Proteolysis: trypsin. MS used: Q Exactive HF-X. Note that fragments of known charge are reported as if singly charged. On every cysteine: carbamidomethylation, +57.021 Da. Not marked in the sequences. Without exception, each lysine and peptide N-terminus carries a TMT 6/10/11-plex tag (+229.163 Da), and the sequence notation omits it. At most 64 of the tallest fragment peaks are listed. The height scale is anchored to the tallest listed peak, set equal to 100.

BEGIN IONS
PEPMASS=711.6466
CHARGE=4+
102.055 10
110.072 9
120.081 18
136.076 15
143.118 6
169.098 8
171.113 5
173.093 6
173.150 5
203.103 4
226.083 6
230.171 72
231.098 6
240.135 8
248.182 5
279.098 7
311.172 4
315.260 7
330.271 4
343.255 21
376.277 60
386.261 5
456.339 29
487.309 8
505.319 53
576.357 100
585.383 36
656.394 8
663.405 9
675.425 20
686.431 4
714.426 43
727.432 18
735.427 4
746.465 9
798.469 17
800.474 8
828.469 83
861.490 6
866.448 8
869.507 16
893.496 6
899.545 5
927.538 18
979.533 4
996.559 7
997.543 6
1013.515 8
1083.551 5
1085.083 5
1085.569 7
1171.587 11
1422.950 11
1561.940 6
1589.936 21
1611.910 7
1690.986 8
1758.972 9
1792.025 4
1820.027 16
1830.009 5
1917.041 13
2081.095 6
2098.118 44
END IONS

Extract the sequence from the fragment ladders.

From precursor m/z 711.6466 and charge 4+, the neutral mass comes to 2842.557 Da.

y ladder from the C-terminus, baseline water + proton = 19.018:
y1 376.277: +357.259 = K(+229.16)
y2 505.319: +129.042 = E
y3 576.357: +71.038 = A
y4 675.425: +99.068 = V
y5 746.465: +71.040 = A
y6 861.490: +115.025 = D
y ion 1611.910: +750.420 = an unresolved gap
y ion 1758.972: +147.062 = F
y ion 1830.009: +71.037 = A
y ion 1917.041: +87.032 = S
MH+ - last y ion: 926.52 = an unresolved gap

b ladder, starting at 1.007 for a proton, read from the N-terminus:
b1 343.255: +342.248 = L/I with the terminal +229.16
b2 456.339: +113.084 = L/I
b3 585.383: +129.044 = E
b4 714.426: +129.043 = E
b5 828.469: +114.043 = N
b6 927.538: +99.069 = V
b ion 1589.936: +662.398 = an unresolved gap
b ion 1690.986: +101.050 = T
b ion 1820.027: +129.041 = E
b ion 2098.118: +278.091 = tentatively D + Y, or F + M, or M + M(+15.99), order unknown

The complement of y 1611.910 lies 357.27 from b 1589.936: K(+229.16)
The complement of y 861.490 lies 163.05 from b 1820.027: Y

LLEENVSAFKTEYDAVAEK, calculated mass 2842.557 Da, is the peptide that was matched. Caveat: nothing in these steps tells L from I.

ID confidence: 99%
Assigned peaks: 102.055 is immonium E, 120.081 is immonium F, 136.076 is immonium Y, 143.118 is internal AV-CO, 171.113 is internal AV, 203.103 is internal TE-CO, 230.171 is cleaved tag, 231.098 is internal TE, 279.098 is internal YD, 315.260 is a_1, 343.255 is b_1, 376.277 is y_1, 456.339 is b_2, 487.309 is y_2-H2O, 505.319 is y_2, 576.357 is y_3, 585.383 is b_3, 663.405 is internal SAFK, 675.425 is y_4, 686.431 is a_4, 714.426 is b_4, 735.427 is internal FKTE, 746.465 is y_5, 800.474 is a_5, 828.469 is b_5, 861.490 is y_6, 899.545 is a_6, 927.538 is b_6, 996.559 is b_7-H2O, 997.543 is b_7-NH3, 1085.083 is b_15^2+, 1561.940 is a_10, 1589.936 is b_10, 1611.910 is y_10, 1690.986 is b_11, 1758.972 is y_11, 1792.025 is a_12, 1820.027 is b_12, 1830.009 is y_12, 1917.041 is y_13, 2081.095 is b_14-NH3, 2098.118 is b_14